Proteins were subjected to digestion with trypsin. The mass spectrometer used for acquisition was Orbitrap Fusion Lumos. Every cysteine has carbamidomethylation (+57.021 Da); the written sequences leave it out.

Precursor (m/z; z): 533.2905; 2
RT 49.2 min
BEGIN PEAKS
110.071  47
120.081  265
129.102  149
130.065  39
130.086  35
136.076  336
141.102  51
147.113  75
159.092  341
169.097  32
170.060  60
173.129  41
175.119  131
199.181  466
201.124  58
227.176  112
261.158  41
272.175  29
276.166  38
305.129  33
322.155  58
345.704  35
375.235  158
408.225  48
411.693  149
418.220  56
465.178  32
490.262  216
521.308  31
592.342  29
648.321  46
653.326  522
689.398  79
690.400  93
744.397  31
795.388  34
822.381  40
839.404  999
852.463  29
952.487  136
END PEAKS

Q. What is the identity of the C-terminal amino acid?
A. R, that is, arginine.

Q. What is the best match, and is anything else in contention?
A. LLWYDVTR
Certainty: 99%

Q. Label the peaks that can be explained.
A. y1 = 175.119, y2 = 276.166, y3 = 375.235, y4 = 490.262, y5 = 653.326, y6 = 839.404, y7 = 952.487, b2 = 227.176, y6-NH3 = 822.381, y6-NH3^2 = 411.693, a2 = 199.181, VT-CO internal = 173.129, VT internal = 201.124, WYD internal = 465.178, Y immonium = 136.076, W immonium = 159.092

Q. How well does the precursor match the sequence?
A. The calculated value is m/z 533.2900, and the resulting error is +0.9 ppm.

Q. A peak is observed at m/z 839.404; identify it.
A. The ion y6 accounts for m/z 839.404: the last 6 residues (WYDVTR), charge 1+.

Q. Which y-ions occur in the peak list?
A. y1, y2, y3, y4, y5, y6 and y7.